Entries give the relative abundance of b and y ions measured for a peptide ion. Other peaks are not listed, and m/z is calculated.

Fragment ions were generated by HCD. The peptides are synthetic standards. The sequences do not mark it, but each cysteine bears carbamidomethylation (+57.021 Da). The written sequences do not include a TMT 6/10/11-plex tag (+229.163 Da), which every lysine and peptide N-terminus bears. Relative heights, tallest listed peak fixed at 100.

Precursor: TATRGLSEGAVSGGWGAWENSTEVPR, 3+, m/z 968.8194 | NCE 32
```
175.119:33 y1+
272.172:67 y2+
371.240:50 y3+
523.296:50 b8++
587.325:67 b10++
680.375:50 b12++
688.362:17 y6+
708.886:33 b13++
737.397:67 b14++
802.405:50 y7+
830.436:67 b15++
858.947:100 b16++
894.466:100 b17++
931.448:67 y8+
987.505:33 b18++
1052.026:33 b19++
1117.527:50 y9+
1188.564:17 y10+
1245.586:50 y11+
1267.609:17 b23++
```

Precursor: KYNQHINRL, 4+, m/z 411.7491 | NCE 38
```
132.102:1 y1+
288.203:4 y2+
294.218:19 b1++
326.698:9 y5++
375.749:24 b2++
377.222:1 b5+++
402.246:100 y3+
432.771:78 b3++
452.931:3 b7+++
496.800:42 b4++
515.330:67 y4+
565.330:5 b5++
587.428:3 b1+
652.389:16 y5+
780.448:2 y6+
864.534:4 b3+
992.593:1 b4+
```

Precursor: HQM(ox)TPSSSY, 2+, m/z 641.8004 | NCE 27
```
182.081:13 y1+
269.113:19 y2+
356.145:6 y3+
367.229:12 b1+
372.189:20 b4++
420.715:4 b5++
443.177:2 y4+
464.231:38 b6++
495.288:13 b2+
507.747:14 b7++
540.230:61 y5+
551.263:15 b8++
641.278:11 y6+
743.371:100 b4+
788.313:1 y7+
916.372:2 y8+
927.456:19 b6+
1014.488:15 b7+
1101.520:5 b8+
```

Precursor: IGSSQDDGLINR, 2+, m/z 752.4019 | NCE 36
```
175.119:21 y1+
289.162:5 y2+
343.254:19 b1+
400.276:8 b2+
402.246:3 y3+
487.308:9 b3+
515.330:2 y4+
572.352:100 y5+
574.340:9 b4+
687.378:34 y6+
702.398:6 b5+
802.405:4 y7+
817.425:21 b6+
930.464:2 y8+
932.452:31 b7+
989.474:25 b8+
1017.496:4 y9+
1102.558:17 b9+
1104.528:6 y10+
1161.549:22 y11+
1215.642:3 b10+
1329.685:8 b11+
```

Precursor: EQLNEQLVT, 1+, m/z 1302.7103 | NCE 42
```
359.213:90 b1+
487.271:100 b2+
600.355:31 b3+
714.398:44 b4+
843.441:35 b5+
971.500:13 b6+
```

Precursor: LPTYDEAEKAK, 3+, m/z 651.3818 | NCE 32
```
343.254:98 b1+
376.276:11 y1+
402.789:18 y3++
447.313:9 y2+
467.310:5 y4++
502.829:20 y5++
541.355:2 b3+
567.350:51 y6++
624.864:5 y7++
704.418:2 b4+
706.395:6 y8++
753.416:5 b9++
756.919:5 y9++
788.935:3 b10++
805.445:100 y10++
819.445:13 b5+
933.613:1 y4+
948.488:3 b6+
1148.567:2 b8+
```

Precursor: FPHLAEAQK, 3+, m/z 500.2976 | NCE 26
```
306.179:100 b3++
352.711:5 y4++
362.721:76 b4++
376.276:35 y1+
377.239:4 b1+
398.239:77 b5++
444.771:8 y6++
462.761:86 b6++
474.291:9 b2+
498.279:49 b7++
504.334:48 y2+
562.309:18 b8++
575.371:54 y3+
611.350:62 b3+
704.414:57 y4+
724.434:9 b4+
775.451:62 y5+
888.535:6 y6+
```